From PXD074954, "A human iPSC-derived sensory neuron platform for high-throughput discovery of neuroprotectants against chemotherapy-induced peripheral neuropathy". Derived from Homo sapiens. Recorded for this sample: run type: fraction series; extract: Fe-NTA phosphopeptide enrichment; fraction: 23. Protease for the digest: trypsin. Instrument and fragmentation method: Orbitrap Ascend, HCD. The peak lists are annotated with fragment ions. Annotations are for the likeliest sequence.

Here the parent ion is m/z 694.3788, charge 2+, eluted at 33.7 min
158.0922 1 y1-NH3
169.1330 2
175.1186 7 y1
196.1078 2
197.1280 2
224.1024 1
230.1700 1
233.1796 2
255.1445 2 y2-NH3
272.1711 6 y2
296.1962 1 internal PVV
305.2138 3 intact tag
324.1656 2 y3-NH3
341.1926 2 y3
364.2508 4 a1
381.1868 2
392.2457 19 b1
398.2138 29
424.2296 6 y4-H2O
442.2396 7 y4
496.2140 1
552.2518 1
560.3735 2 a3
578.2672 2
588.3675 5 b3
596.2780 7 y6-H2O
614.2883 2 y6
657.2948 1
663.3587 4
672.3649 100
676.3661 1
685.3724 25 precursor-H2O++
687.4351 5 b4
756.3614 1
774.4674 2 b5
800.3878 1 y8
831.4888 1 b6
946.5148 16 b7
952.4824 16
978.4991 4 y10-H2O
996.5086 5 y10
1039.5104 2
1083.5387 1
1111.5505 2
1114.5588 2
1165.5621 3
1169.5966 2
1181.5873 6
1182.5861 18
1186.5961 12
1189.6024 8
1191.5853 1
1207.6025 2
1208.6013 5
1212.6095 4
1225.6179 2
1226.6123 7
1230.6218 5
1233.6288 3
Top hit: [+304.2071]-SPVVSGDTS[-18.0106]PR (0.90)
Matched intensity: 35%
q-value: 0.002
Protein: Microtubule-associated protein tau (MAPT, P10636)
Protein's organism: Homo sapiens
Stretches of unproven order: P2-V3